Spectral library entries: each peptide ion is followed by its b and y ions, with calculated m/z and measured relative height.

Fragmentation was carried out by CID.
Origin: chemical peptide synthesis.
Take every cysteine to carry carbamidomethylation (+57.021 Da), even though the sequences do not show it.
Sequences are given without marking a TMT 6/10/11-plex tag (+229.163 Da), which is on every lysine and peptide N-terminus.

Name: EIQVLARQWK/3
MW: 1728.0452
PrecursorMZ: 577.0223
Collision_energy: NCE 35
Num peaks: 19
359.213 22 b1
376.276 42 y1
423.761 6 y4^2
459.280 8 y5^2
472.297 17 b2
515.822 8 y6^2
520.327 50 b7^2
562.355 53 y2
565.356 11 y7^2
584.356 8 b8^2
600.355 39 b3
629.385 14 y8^2
677.396 14 b9^2
685.927 100 y9^2
690.414 42 y3
699.424 56 b4
812.508 28 b5
883.545 19 b6
1030.636 3 y6

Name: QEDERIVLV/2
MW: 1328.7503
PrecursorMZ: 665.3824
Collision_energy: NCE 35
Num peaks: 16
231.170 1 y2
330.239 1 y3
358.229 4 b1
444.225 13 b5^2
486.772 1 y8^2
487.271 7 b2
500.767 5 b6^2
550.301 20 b7^2
599.424 9 y5
602.298 100 b3
606.843 26 b8^2
728.466 85 y6
731.341 7 b4
843.493 5 y7
972.536 5 y8
1099.594 2 b7

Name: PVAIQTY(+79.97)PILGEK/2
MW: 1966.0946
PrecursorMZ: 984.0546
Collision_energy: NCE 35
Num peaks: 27
327.223 1 b1
376.276 53 y1
426.291 55 b2
497.328 96 b3
505.318 9 y2
562.340 62 y3
610.413 93 b4
675.424 37 y4
679.352 2 y9^2
735.894 2 y10^2
738.471 74 b5
771.413 3 y11^2
788.508 6 y5
820.947 6 y12^2
839.519 41 b6
885.561 100 y6
1082.548 34 b7
1128.590 30 y7
1179.601 3 b8
1229.638 63 y8
1292.685 34 b9
1405.769 37 b10
1462.791 8 b11
1470.781 42 y10
1541.818 40 y11
1591.833 27 b12
1640.886 4 y12

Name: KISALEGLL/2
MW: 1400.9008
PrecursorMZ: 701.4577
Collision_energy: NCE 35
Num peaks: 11
429.794 9 b4^2
486.336 14 b5^2
550.858 43 b6^2
579.368 100 b7^2
587.428 4 b1
635.910 80 b8^2
787.544 1 b3
858.581 3 b4
971.665 4 b5
1100.708 2 b6
1157.729 3 b7